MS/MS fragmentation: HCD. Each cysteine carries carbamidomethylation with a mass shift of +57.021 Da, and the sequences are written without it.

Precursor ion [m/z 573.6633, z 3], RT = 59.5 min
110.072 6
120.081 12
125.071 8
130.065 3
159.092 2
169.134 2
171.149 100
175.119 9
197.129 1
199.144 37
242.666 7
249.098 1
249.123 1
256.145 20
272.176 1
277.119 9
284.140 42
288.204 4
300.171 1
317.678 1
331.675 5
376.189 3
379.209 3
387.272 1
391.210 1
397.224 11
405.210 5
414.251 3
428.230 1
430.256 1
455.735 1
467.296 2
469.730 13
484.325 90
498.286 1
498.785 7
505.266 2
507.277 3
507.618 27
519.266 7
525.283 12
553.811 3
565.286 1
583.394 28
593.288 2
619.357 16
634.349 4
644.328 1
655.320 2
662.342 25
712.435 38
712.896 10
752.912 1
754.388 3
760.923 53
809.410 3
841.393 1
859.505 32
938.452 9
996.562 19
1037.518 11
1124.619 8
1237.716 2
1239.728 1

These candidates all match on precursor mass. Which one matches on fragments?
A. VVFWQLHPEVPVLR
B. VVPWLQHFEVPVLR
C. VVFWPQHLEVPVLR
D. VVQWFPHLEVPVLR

Choice B, VVPWLQHFEVPVLR.

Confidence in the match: 99%
Assignments: 110.072 (imm(H)), 120.081 (imm(F)), 159.092 (imm(W)), 169.134 (int(VP-CO)), 171.149 (a2+), 175.119 (y1+), 197.129 (int(VP)), 199.144 (b2+), 242.666 (y4++), 249.123 (int(FE-CO)), 256.145 (int(PW-CO)), 272.176 (int(WL-CO)), 277.119 (int(FE)), 284.140 (int(PW)), 288.204 (y2+), 300.171 (int(WL)), 376.189 (int(FEV)), 379.209 (int(LQH)), 387.272 (y3+), 397.224 (int(PWL)), 428.230 (int(WLQ)), 430.256 (y7++), 467.296 (y4-NH3+), 484.325 (y4+), 498.785 (y8++), 507.618 (y12+++), 525.283 (int(PWLQ)), 553.811 (y9-H2O++), 565.286 (int(WLQH)), 583.394 (y5+), 619.357 (y10++), 662.342 (int(PWLQH)), 712.435 (y6+), 760.923 (y12++), 809.410 (int(PWLQHF)), 859.505 (y7+), 996.562 (y8+), 1124.619 (y9+), 1237.716 (y10+)